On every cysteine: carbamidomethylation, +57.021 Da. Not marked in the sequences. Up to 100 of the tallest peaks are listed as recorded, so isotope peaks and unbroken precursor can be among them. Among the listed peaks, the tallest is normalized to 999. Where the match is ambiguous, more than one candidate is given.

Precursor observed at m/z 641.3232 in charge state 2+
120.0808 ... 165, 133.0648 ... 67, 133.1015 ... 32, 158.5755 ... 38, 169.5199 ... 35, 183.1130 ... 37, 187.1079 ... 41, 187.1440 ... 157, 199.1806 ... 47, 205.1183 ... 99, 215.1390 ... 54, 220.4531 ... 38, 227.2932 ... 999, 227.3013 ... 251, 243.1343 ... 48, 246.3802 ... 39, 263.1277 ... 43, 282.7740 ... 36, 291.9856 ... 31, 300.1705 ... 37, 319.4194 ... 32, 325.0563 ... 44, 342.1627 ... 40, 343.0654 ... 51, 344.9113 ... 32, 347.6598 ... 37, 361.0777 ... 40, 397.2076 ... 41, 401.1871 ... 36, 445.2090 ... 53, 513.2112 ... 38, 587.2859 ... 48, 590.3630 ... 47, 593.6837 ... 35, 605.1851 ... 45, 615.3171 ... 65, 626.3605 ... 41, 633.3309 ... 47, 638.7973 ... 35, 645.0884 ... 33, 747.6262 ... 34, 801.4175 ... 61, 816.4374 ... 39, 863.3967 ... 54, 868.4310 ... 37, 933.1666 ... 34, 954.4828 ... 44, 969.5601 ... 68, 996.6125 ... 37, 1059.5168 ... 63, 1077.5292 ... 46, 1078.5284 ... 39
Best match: TILGTM[+15.9949]PAFEVS
Confidence in the match: likely
Next best: n/a
Annotated peaks:
m/z 120.08: imm(F)
m/z 187.11: y2-H2O+
m/z 187.14: a2+
m/z 205.12: y2+
m/z 215.14: b2+
m/z 445.21: internal-PAFE
m/z 615.32: b6-H2O+
m/z 633.33: b6+
m/z 801.42: b8+
m/z 1059.52: b10-H2O+
m/z 1077.53: b10+
m/z 1078.53: b10+ 13C

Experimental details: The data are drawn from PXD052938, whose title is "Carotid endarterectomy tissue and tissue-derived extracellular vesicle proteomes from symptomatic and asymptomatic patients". Derived from Homo sapiens. The digestion used trypsin. Spectra from Orbitrap Exploris 480, fragmentation method HCD.